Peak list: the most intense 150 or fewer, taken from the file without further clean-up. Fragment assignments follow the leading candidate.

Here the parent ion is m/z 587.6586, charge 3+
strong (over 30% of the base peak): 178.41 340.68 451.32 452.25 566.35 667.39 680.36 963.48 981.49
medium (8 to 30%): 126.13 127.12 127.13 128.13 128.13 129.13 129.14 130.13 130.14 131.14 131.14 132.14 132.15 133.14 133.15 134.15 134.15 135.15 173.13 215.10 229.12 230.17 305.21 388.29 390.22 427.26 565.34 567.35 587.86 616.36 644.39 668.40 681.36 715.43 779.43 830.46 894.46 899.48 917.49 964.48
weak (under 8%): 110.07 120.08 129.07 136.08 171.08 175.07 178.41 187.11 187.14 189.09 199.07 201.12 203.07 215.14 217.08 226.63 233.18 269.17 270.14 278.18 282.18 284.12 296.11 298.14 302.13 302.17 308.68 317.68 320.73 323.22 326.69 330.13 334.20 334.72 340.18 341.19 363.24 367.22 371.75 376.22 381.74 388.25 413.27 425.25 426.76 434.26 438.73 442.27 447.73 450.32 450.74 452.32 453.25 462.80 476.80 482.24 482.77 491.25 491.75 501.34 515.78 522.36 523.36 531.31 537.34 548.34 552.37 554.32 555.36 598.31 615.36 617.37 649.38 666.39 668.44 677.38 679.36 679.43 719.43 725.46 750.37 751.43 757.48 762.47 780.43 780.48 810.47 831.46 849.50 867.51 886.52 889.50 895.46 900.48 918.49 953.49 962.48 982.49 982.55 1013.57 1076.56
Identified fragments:
* 667.39 = y3
* 680.36 = b3
* 566.35 = y2
* 451.32 = y1
* 963.48 = b6-H2O
* 452.25 = b1
* 981.49 = b6
* 894.46 = b5
* 616.36 = b3-CH4SO
* 565.34 = b2
* 779.43 = b4
* 830.46 = b5-CH4SO
* 128.13 = reporter
* 129.13 = reporter
* 133.15 = reporter
* 131.14 = reporter
* 134.15 = reporter
* 132.15 = reporter
* 130.14 = reporter
* 128.13 = reporter
* 133.14 = reporter
* 132.14 = reporter
* 131.14 = reporter
* 129.14 = reporter
* 127.13 = reporter
* 130.13 = reporter
* 126.13 = reporter
* 127.12 = reporter
* 134.15 = reporter
* 135.15 = reporter
* 917.49 = b6-CH4SO
* 668.40 = y3+i
* 305.21 = intact tag
* 681.36 = b3+i
* 173.13 = internal SL-CO
* 715.43 = b4-CH4SO
* 229.12 = internal ID
* 215.10 = internal DV
* 567.35 = y2+i
* 964.48 = b6-H2O+i
* 780.48 = y4
* 203.07 = internal DS
* 867.51 = y5
* 284.12 = internal VDS-H2O
* 187.11 = internal DV-CO
* 895.46 = b5+i
* 649.38 = y3-H2O
* 849.50 = y5-H2O
* 452.32 = y1+i
* 982.49 = b6+i
* 215.14 = internal LT
* 217.08 = internal TD
* 330.13 = internal DVD
* 434.26 = y5²⁺
* 381.74 = y4-H2O²⁺
* 762.47 = y4-H2O
* 425.25 = y5-H2O²⁺
* 201.12 = internal SL
* 334.20 = y3²⁺
* 302.13 = internal VDS
* 501.34 = b2-CH4SO
* 453.25 = b1+i
* 548.34 = y2-H2O
* 302.17 = internal SLT
* 617.37 = b3-CH4SO+i
* 953.49 = a6
* 537.34 = a2
* 831.46 = b5-CH4SO+i
* 189.09 = internal TD-CO
* 918.49 = b6-CH4SO+i
* 780.43 = b4+i
* 482.77 = y6-H2O²⁺
* 982.55 = y6
* 1076.56 = b7-H2O
* 751.43 = a4
* 187.14 = internal LT-CO
* 175.07 = internal DS-CO
* 199.07 = internal TD-H2O
Suggested sequence: (+304.21)-M(+15.99)IDVDSLTDK(+304.21) (very high)
Calculated mass: 1759.9523 Da; Error: +0.9 ppm; Share of listed intensity explained: 75%; Protein: Xaa-Pro aminopeptidase 1 (XPNPEP1, Q9NQW7); Position in protein: 571-580; Taxon: Homo sapiens; Residues the ladder does not order: none

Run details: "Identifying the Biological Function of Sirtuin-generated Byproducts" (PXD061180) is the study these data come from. Species sampled: Homo sapiens. The sample: strain: HCT116; material: cell lysate; extract: soluble fraction after 48-58 °C heat gradient; multiplexed treatments: water control, O-acetyl-ADP-ribose, ADP-ribose, nicotinamide, NAD, AMP (1 mM each). The digest was prepared with trypsin. The measurements used Orbitrap Fusion Lumos as the mass spectrometer and HCD for fragmentation.